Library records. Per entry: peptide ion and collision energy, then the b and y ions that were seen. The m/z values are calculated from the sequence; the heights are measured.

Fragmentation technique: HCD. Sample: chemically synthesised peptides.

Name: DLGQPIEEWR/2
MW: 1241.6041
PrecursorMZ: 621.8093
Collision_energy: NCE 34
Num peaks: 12
175.119 80 y1
229.118 490 b2
286.140 110 b3
361.198 160 y2
414.198 50 b4
415.214 180 y6²⁺
490.241 80 y3
619.283 110 y4
732.367 50 y5
829.420 999 y6
957.479 10 y7
1014.500 100 y8

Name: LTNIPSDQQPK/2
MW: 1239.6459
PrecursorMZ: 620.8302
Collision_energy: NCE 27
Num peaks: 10
215.139 40 b2
244.166 20 y2
329.182 300 b3
400.201 70 y7²⁺
442.266 90 b4
500.283 30 y4
702.342 30 y6
799.394 999 y7
912.479 40 y8
1026.521 80 y9

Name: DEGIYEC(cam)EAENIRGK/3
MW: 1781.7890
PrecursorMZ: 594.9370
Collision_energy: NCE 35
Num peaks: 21
147.113 140 y1
204.134 80 y2
245.077 999 b2
302.098 939 b3
360.235 220 y3
394.225 40 y7²⁺
415.182 50 b4
458.746 20 y8²⁺
473.319 120 y4
538.761 500 y9²⁺
587.362 360 y5
603.283 310 y10²⁺
684.814 819 y11²⁺
716.405 400 y6
741.356 50 y12²⁺
769.867 280 y13²⁺
787.442 589 y7
916.485 370 y8
1076.515 490 y9
1205.558 190 y10
1368.621 30 y11

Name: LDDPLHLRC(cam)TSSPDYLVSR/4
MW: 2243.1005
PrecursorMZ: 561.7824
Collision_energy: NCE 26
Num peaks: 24
175.119 60 y1
181.113 40 y3²⁺
229.118 50 b2
237.655 70 y4²⁺
262.151 240 y2
319.187 60 y5²⁺
344.145 30 b3
361.219 929 y3
425.227 120 y7²⁺
474.303 390 y4
536.588 60 b14³⁺
634.328 50 y16³⁺
637.367 170 y5
654.822 50 b11²⁺
672.670 30 y17³⁺
691.341 40 b6
698.338 270 b12²⁺
711.013 80 y18³⁺
752.394 70 y6
777.391 20 y13²⁺
804.378 999 b14²⁺
849.446 30 y7
885.909 599 b15²⁺
942.451 80 b16²⁺

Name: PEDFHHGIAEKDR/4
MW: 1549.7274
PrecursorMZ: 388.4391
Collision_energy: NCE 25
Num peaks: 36
175.119 305 y1
209.624 122 y3²⁺
227.103 134 b2
274.145 37 y4²⁺
290.146 463 y2
309.167 828 y8³⁺
309.664 231 y5²⁺
313.632 97 b5²⁺
335.491 12 b9³⁺
342.130 402 b3
354.853 146 y9³⁺
366.206 37 y6²⁺
382.162 122 b6²⁺
394.717 463 y7²⁺
403.876 426 y10³⁺
410.672 378 b7²⁺
418.241 500 y3
442.218 378 y11³⁺
459.546 24 b12³⁺
463.246 999 y8²⁺
467.214 329 b8²⁺
485.232 451 y12³⁺
489.198 122 b4
502.733 341 b9²⁺
531.776 158 y9²⁺
547.283 305 y4
567.254 110 b10²⁺
605.310 73 y10²⁺
618.321 463 y5
626.257 219 b5
662.823 61 y11²⁺
731.405 49 y6
763.316 12 b6
788.426 134 y7
820.337 24 b7
925.485 24 y8

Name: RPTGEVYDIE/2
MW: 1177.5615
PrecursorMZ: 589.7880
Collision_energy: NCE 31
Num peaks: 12
148.060 320 y1
254.161 20 b2
261.145 160 y2
320.674 20 b6²⁺
402.206 30 b7²⁺
459.719 170 b8²⁺
516.261 20 b9²⁺
541.273 120 b5
640.341 300 b6
803.405 120 b7
918.432 999 b8
1031.516 120 b9

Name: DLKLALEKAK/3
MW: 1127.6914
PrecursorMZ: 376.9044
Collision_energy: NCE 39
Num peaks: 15
147.113 549 y1
218.150 999 y2
229.118 80 b2
294.689 40 y5²⁺
346.245 589 y3
357.213 160 b3
392.234 20 b7²⁺
450.797 50 y8²⁺
470.297 500 b4
475.287 509 y4
541.334 410 b5
588.372 330 y5
654.419 20 b6
659.409 430 y6
772.493 180 y7

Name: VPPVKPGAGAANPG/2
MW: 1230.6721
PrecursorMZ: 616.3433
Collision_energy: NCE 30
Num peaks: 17
173.092 999 y2
197.128 440 b2
287.135 80 y3
294.181 30 b3
393.250 20 b4
473.279 30 b11²⁺
518.283 509 y12²⁺
521.345 20 b5
530.301 50 b12²⁺
578.827 20 b13²⁺
711.342 190 y9
839.437 70 y10
874.515 20 b10
938.505 20 y11
945.552 60 b11
1035.558 649 y12
1059.595 240 b12

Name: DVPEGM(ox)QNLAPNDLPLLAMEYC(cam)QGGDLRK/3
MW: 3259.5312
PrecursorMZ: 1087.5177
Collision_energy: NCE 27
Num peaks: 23
416.298 100 y3
613.285 33 y10²⁺
645.368 67 y6
678.805 67 y11²⁺
714.324 100 y12²⁺
770.866 67 y13²⁺
875.934 266 y15²⁺
932.476 100 y16²⁺
933.457 133 y8
1000.440 67 b9
1071.478 100 b10
1095.538 999 y19²⁺
1096.520 566 y9
1131.056 699 y20²⁺
1187.598 166 y21²⁺
1225.563 100 y10
1244.620 133 y22²⁺
1308.649 100 y23²⁺
1356.604 100 y11
1410.677 67 y25²⁺
1427.641 133 y12
1523.725 33 y27²⁺
1750.861 100 y15

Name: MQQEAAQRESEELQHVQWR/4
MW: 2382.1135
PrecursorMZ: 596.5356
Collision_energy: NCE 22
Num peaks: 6
260.106 222 b2
599.299 55 y14³⁺
622.978 111 y15³⁺
665.993 166 y16³⁺
708.679 999 y17³⁺
751.365 222 y18³⁺